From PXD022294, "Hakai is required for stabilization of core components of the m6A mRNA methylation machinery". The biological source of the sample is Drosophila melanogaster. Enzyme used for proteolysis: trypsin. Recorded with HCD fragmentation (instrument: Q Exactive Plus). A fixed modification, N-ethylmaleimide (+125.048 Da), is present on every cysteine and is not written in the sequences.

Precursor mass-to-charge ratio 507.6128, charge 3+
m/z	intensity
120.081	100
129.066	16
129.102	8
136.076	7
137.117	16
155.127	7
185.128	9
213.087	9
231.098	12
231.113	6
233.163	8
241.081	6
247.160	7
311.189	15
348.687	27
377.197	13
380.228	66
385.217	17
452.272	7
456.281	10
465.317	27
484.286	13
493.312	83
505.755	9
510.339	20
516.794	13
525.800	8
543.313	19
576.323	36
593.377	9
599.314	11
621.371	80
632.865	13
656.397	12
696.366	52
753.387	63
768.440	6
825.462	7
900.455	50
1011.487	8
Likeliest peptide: R(+10.01)GVGIQFGPDVTEK(+8.01)
Confidence in the match: 99%
Mods: a heavy SILAC label on R1 and a heavy SILAC label on K14
Calculated monoisotopic mass: 1519.8114 Da
Bond coverage: 9 of 13
Observed mass: 1519.817 Da
Residues the ladder does not order: R1-G4, T12-E13
Fragment ions:
120.081 F immonium
137.117 y1-H2O
155.127 y1
213.087 internal-PD
231.098 internal-TE
247.160 b5 2+
311.189 b6 2+
348.687 y6 2+
377.197 y7 2+
380.228 b4
385.217 y3
465.317 a5
484.286 y4
493.312 b5
505.755 y9-H2O 2+
593.377 a6
599.314 y5
621.371 b6
696.366 y6
753.387 y7
768.440 b7
825.462 b8
900.455 y8
1011.487 y9-NH3